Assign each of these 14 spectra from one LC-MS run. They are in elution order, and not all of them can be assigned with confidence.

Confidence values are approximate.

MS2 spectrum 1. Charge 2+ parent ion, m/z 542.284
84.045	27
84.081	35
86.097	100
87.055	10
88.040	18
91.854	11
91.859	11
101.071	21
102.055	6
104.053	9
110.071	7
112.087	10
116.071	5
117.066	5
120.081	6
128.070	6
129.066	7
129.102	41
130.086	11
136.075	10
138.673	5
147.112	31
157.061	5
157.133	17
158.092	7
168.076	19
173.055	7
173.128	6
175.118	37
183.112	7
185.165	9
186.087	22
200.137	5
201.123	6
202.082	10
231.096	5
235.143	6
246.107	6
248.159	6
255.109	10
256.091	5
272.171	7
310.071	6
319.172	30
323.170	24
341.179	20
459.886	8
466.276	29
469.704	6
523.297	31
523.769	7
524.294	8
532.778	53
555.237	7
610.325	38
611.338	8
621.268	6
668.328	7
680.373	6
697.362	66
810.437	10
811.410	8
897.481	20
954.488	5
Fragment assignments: y1 = 175.118; y2 = 272.171; y4 = 466.276; y5 = 523.297; y6 = 610.325; y7 = 697.362; y8 = 810.437; y9 = 897.481; y10 = 954.488; b2 = 186.087; b2-H2O = 168.076; b3-H2O = 255.109; b3-NH3 = 256.091; a1 = 101.071; a2 = 158.092; precursor-H2O++ = 532.778; int. SI-CO = 173.128; int. SI-H2O = 183.112; int. SI = 201.123; immonium Q-NH3 = 84.045; immonium L/I = 86.097; immonium R-NH3 = 112.087
Suggested sequence: QGSISSGPPPR at M+1
Match confidence: near certain, 99%
Close rivals: nothing close
Calculated monoisotopic mass: 1081.5516 Da | Precursor neutral mass: 1082.553 Da (M+1 peak) | Order not fixed by the main ion series: none

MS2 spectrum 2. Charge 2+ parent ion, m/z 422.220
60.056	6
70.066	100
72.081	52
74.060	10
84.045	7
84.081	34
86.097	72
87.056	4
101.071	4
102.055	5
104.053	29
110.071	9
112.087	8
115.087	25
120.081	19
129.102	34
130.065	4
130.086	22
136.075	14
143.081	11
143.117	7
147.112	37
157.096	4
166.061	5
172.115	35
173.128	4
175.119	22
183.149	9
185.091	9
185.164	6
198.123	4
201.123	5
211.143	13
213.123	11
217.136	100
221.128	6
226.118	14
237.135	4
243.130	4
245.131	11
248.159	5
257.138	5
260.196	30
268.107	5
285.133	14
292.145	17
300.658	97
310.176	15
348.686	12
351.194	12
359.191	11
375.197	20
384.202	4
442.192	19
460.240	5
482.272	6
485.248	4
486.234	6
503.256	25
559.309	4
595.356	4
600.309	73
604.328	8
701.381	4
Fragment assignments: y1 = 147.112; y3 = 359.191; y4 = 460.240; y5 = 559.309; y6++ = 348.686; b2 = 285.133; b3 = 384.202; b4 = 485.248; b4++ = 243.130; y1-H2O = 129.102; y1-NH3 = 130.086; a2 = 257.138; immonium P = 70.066; immonium V = 72.081; immonium T = 74.060; immonium K-NH3 = 84.081; immonium H = 110.071; immonium F = 120.081
Suggested sequence: FHVTPDK
Match confidence: likely, 70%
Close rivals: nothing close
Precursor neutral mass: 842.425 Da

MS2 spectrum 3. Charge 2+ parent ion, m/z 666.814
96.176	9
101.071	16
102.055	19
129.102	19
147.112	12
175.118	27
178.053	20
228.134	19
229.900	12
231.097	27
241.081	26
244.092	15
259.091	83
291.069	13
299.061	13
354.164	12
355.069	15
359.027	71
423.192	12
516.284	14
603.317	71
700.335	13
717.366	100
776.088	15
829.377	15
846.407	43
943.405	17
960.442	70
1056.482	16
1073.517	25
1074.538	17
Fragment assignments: y1 = 175.118; y4 = 516.284; y5 = 603.317; y6 = 717.366; y7 = 846.407; y8 = 960.442; y9 = 1073.517; b2 = 259.091; y6-NH3 = 700.335; y7-NH3 = 829.377; y8-NH3 = 943.405; y9-NH3 = 1056.482; b2-H2O = 241.081; b3-H2O = 354.164; a1 = 102.055; a2 = 231.097; int. LN = 228.134; int. NE = 244.092
Suggested sequence: EELNENSNNIR at M+1
Match confidence: near certain, 99%
Close rivals: nothing close
Calculated monoisotopic mass: 1330.6113 Da | Precursor neutral mass: 1331.613 Da (M+1 peak) | Order not fixed by the main ion series: N8-I10

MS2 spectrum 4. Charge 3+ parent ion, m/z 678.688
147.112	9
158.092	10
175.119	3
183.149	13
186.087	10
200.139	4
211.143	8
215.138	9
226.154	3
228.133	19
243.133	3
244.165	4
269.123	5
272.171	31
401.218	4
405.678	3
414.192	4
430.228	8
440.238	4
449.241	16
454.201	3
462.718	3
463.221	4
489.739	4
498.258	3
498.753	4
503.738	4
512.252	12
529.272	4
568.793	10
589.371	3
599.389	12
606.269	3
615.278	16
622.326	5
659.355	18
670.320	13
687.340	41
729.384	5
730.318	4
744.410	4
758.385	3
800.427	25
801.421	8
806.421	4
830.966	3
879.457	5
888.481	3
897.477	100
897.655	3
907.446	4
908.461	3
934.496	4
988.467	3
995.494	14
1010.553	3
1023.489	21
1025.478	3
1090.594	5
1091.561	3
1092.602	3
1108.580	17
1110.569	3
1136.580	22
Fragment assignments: y1 = 175.119; y2 = 272.171; y3 = 401.218; y4 = 529.272; y6 = 687.340; y7 = 800.427; y8 = 897.477; y8++ = 449.241; y9 = 1010.553; y15++ = 830.966; b7 = 730.318; b8++ = 414.192; b9++ = 462.718; b10 = 1023.489; b10++ = 512.252; b11 = 1136.580; b11++ = 568.793; y1-NH3 = 158.092; y6-NH3 = 670.320; y8-H2O = 879.457; y8-H2O++ = 440.238; y10-NH3 = 1092.602; b8-NH3++ = 405.678; b9-NH3++ = 454.201; b10-NH3++ = 503.738; a10 = 995.494; a11 = 1108.580; int. IP-CO = 183.149; int. IP = 211.143; b9++ isotope = 463.221
Suggested sequence: GSNNSNRPPVIPLGTQEPR at M+1
Match confidence: near certain, 99%
Close rivals: nothing close
Calculated monoisotopic mass: 2032.0450 Da | Precursor neutral mass: 2033.042 Da (M+1 peak) | Order not fixed by the main ion series: G1-N4, S5-R7, G14-T15

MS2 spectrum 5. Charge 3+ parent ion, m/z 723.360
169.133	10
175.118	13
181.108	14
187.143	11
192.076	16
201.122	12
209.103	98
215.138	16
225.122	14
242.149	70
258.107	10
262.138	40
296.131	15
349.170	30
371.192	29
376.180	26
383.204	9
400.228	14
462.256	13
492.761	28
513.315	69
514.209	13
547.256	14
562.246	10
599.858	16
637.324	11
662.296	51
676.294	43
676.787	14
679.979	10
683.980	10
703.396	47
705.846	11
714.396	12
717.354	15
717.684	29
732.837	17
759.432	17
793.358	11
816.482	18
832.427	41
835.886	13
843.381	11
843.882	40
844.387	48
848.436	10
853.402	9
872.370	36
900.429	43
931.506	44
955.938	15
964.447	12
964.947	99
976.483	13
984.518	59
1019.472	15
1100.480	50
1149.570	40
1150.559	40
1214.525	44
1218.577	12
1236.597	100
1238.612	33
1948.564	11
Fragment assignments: y2 = 262.138; y3 = 349.170; y4 = 462.256; y6 = 703.396; y7 = 816.482; y14++ = 848.436; b7 = 872.370; b9 = 1100.480; b10 = 1214.525; b11++ = 676.294; b12++ = 732.837; b14++ = 853.402; y7-NH3++ = 400.228; a2 = 201.122; precursor-NH3+++ = 717.354; precursor-NH3+++ isotope = 717.684
Suggested sequence: LDNEREDLDNHLIQISDK at M+1
Match confidence: near certain, 99%
Close rivals: nothing close
Calculated monoisotopic mass: 2166.0553 Da | Precursor neutral mass: 2167.058 Da (M+1 peak) | Order not fixed by the main ion series: L1-E4, R5-D7, L8-D9, I13-Q14, D17-K18

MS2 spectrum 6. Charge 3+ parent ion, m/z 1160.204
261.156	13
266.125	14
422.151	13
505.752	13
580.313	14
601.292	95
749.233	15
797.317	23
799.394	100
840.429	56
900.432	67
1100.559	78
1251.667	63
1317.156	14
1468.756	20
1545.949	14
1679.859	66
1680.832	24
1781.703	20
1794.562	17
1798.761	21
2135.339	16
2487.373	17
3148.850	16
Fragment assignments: y2 = 261.156; y5 = 601.292; y7 = 799.394; y8 = 900.432; y10 = 1100.559; y14 = 1468.756; y16 = 1679.859; y16++ = 840.429; b2 = 266.125; b7 = 797.317; b19 = 1798.761; b19-NH3 = 1781.703
Suggested sequence: HQMDLGDSSANGNANGASAPNGPTISLTPTPNENK at M+1
Match confidence: likely, 80%
Close rivals: HQMDLGDSSANGNAN(deam)GASAPNGPTISLTPTPNENK [long shot, 5%]
A deamidated peptide is hard to tell from a heavier isotope of the unmodified one.
Precursor neutral mass: 3477.590 Da (M+1 peak)

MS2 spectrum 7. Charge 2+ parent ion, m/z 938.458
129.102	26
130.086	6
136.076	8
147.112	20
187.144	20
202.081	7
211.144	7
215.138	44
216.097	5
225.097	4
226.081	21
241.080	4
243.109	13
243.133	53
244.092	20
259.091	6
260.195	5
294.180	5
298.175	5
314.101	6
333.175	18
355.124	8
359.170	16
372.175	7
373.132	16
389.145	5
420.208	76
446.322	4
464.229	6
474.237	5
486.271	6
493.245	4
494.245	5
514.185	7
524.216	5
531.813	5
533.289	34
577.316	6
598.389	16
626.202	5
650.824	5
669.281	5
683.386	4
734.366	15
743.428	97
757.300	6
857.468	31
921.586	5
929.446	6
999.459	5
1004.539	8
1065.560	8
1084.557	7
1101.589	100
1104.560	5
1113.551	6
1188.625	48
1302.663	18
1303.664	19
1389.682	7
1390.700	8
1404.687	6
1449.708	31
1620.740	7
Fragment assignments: y1 = 147.112; y3 = 333.175; y4 = 420.208; y5 = 533.289; y7 = 743.428; y8 = 857.468; y9 = 1004.539; y10 = 1101.589; y11 = 1188.625; y12 = 1302.663; y13 = 1389.682; b2 = 243.133; b3 = 372.175; y1-H2O = 129.102; y1-NH3 = 130.086; y10-NH3 = 1084.557; b6-H2O = 669.281; b7-NH3 = 757.300; a2 = 215.138; precursor-NH3++ = 929.446; int. NS = 202.081; int. PL = 211.144; int. EN-CO = 216.097; int. EN-H2O = 226.081; int. EE-H2O = 241.080; int. EN = 244.092; int. EE = 259.091; int. EEN-H2O = 355.124; int. PFN = 359.170; int. EEN = 373.132; y12 isotope = 1303.664
Suggested sequence: IEENSNSPFNPLLSGEK at M+1
Match confidence: near certain, 99%
Close rivals: nothing close
Calculated monoisotopic mass: 1873.9058 Da | Precursor neutral mass: 1874.901 Da (M+1 peak) | Order not fixed by the main ion series: I1-E2, P11-L12, G15-E16

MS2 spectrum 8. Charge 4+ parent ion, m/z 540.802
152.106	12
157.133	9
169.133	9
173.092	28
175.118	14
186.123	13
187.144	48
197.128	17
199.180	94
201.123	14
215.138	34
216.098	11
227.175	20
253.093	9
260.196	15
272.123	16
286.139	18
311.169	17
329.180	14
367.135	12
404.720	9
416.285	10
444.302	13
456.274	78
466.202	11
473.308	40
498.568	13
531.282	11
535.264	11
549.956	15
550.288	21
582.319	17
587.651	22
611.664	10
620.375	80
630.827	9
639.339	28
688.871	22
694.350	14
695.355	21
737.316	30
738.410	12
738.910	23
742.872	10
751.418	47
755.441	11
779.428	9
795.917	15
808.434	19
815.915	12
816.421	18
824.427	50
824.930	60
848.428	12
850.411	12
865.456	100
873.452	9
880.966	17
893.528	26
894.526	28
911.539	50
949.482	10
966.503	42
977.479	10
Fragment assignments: y1 = 175.118; y3 = 444.302; y8 = 911.539; y8++ = 456.274; y10++ = 582.319; y11++ = 639.339; y12++ = 688.871; y13++ = 738.410; y14++ = 795.917; y15++ = 824.427; y15+++ = 549.956; y16++ = 880.966; y16+++ = 587.651; b2 = 227.175; y8-H2O = 893.528; y11-NH3++ = 630.827; y15-NH3++ = 815.915; a2 = 199.180; int. GDV = 272.123; int. IGD = 286.139; int. NHD = 367.135; int. VNHD = 466.202; y15+++ isotope = 550.288; y13++ isotope = 738.910; y15-NH3++ isotope = 816.421; y15++ isotope = 824.930; y8-H2O isotope = 894.526
Suggested sequence: LITAIGDVVNHDPVVGDRLR at M+1
Match confidence: near certain, 99%
Close rivals: nothing close
Calculated monoisotopic mass: 2158.1859 Da | Precursor neutral mass: 2159.179 Da (M+1 peak) | Order not fixed by the main ion series: T3-A4, H11-D12, P13-D17, R18-L19

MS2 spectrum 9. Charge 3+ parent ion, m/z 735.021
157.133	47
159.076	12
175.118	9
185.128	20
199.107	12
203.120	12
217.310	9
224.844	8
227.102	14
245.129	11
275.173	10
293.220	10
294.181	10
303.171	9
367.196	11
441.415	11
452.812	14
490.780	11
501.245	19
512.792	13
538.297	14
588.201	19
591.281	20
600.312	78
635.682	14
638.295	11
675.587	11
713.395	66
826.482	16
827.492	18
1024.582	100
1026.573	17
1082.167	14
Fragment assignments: y1 = 175.118; y3 = 501.245; y4 = 600.312; y5 = 713.395; y6 = 826.482; y8 = 1024.582; y8++ = 512.792; b2 = 185.128; b5 = 591.281; a2 = 157.133; int. PT = 199.107; int. PE = 227.102; y6 isotope = 827.492
Suggested sequence: AIENYPESNC(cam)PTLIVYYR at M+1
Match confidence: very likely, 90%
Close rivals: nothing close
Calculated monoisotopic mass: 2201.0463 Da | Precursor neutral mass: 2202.041 Da (M+1 peak) | Order not fixed by the main ion series: A1-I2, E3-Y5, P6-C10, P11-T12

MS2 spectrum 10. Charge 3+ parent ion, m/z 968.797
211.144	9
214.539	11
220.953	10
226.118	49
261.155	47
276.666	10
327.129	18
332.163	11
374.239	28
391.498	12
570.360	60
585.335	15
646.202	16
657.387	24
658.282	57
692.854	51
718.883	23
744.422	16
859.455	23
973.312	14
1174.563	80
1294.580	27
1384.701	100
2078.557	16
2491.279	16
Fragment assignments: y3 = 261.155; y4 = 374.239; y6 = 570.360; y7 = 657.387; y8 = 744.422; y9 = 859.455; y12 = 1174.563; y14 = 1384.701; y14++ = 692.854; b12 = 1294.580; int. PI = 211.144; int. PQ = 226.118; int. PND = 327.129; int. PFSPND = 658.282
Suggested sequence: FGYPFSPNDPTAPQPISNNDSSPVLGGK at M+1
Match confidence: very likely, 90%
Close rivals: nothing close
Calculated monoisotopic mass: 2902.3774 Da | Precursor neutral mass: 2903.369 Da (M+1 peak) | Order not fixed by the main ion series: F1-A12, P13-Q14, P15-I16, S17-N19, P23-V24, G26-K28

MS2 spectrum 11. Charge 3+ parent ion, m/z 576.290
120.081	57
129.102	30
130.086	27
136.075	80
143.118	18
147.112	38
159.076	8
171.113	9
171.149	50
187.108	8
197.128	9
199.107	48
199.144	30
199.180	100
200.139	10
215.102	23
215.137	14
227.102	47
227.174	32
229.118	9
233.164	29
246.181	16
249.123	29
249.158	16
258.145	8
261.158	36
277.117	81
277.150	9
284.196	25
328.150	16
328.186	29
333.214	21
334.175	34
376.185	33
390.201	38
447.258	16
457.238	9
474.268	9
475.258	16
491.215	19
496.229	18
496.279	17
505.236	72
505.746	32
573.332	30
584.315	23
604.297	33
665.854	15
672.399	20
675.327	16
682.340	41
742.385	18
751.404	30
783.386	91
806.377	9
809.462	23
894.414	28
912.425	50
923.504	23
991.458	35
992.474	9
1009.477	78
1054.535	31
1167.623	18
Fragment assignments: y1 = 147.112; y2 = 246.181; y3 = 333.214; y4 = 496.279; y6 = 682.340; y7 = 783.386; y8 = 912.425; y9 = 1009.477; y9++ = 505.236; b2 = 215.102; b3 = 328.186; b4 = 475.258; b5 = 604.297; y1-H2O = 129.102; y1-NH3 = 130.086; y8-H2O = 894.414; y9-H2O = 991.458; b4-H2O = 457.238; a2 = 187.108; a4 = 447.258; int. TG = 159.076; int. PE-CO = 199.107; int. PE = 227.102; int. DI = 229.118; int. IF-CO = 233.164; int. FE-CO = 249.123; int. IF = 261.158; int. FE = 277.117; int. PET = 328.150; int. DIF = 376.185; int. IFE = 390.201; immonium F = 120.081; immonium Y = 136.075
Suggested sequence: VDIFEIPETGEYSVK at M+1
Match confidence: near certain, 99%
Close rivals: nothing close
Calculated monoisotopic mass: 1724.8509 Da | Precursor neutral mass: 1725.848 Da (M+1 peak) | Order not fixed by the main ion series: V1-D2, G10-E11

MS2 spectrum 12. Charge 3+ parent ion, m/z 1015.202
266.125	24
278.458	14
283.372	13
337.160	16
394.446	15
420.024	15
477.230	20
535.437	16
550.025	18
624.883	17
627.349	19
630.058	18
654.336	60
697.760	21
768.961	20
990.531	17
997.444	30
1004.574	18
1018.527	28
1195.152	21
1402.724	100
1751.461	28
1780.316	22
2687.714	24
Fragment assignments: y4 = 477.230; y9 = 1018.527; y13 = 1402.724; b3 = 266.125; b4 = 337.160; b7 = 654.336
Suggested sequence: GAHAAFVPTLLEAAYKPSVTPVMTISQDK at M+1
Match confidence: toss-up, 60%
Close rivals: nothing close
Precursor neutral mass: 3042.584 Da (M+1 peak)

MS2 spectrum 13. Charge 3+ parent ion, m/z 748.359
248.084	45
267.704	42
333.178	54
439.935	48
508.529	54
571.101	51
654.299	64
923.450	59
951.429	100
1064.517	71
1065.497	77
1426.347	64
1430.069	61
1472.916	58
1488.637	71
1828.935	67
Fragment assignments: y3 = 333.178; b6 = 654.299; b9 = 951.429; b10 = 1064.517
Suggested sequence: VHGSSWPAELIELC(cam)QMADAK at M+1
Match confidence: toss-up, 60%
Close rivals: nothing close
Precursor neutral mass: 2242.055 Da (M+1 peak)

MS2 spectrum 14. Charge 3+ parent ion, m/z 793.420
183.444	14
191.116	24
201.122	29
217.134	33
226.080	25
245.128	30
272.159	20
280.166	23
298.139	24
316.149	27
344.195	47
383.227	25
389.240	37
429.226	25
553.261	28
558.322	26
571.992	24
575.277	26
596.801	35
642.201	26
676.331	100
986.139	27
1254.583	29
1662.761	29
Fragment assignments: y4 = 553.261; y10 = 1254.583; y11++ = 676.331; b5 = 575.277; a2 = 191.116
Suggested sequence: AFENLKPLLPPFSELQYNEK at M+1
Match confidence: toss-up, 60%
Close rivals: nothing close
Precursor neutral mass: 2377.238 Da (M+1 peak)

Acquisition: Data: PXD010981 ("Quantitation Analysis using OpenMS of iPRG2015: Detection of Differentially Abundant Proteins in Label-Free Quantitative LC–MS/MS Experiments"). The biological material was derived from Saccharomyces cerevisiae. Yeast tryptic digest (200 ng) spiked with six protein digests; reduced, iodoacetamide-alkylated, trypsin digested; 110 min C18 nanoLC gradient on Easy-nLC 1000; Q Exactive DDA top-10 HCD, profile mode. Conditions of this sample: strain: S288c (ATCC 204508); material: tryptic digest of whole cells with spiked-in protein digests; spike-in mixture: sample 1. Peptides were generated by digestion with trypsin. Measured on Q Exactive (HCD).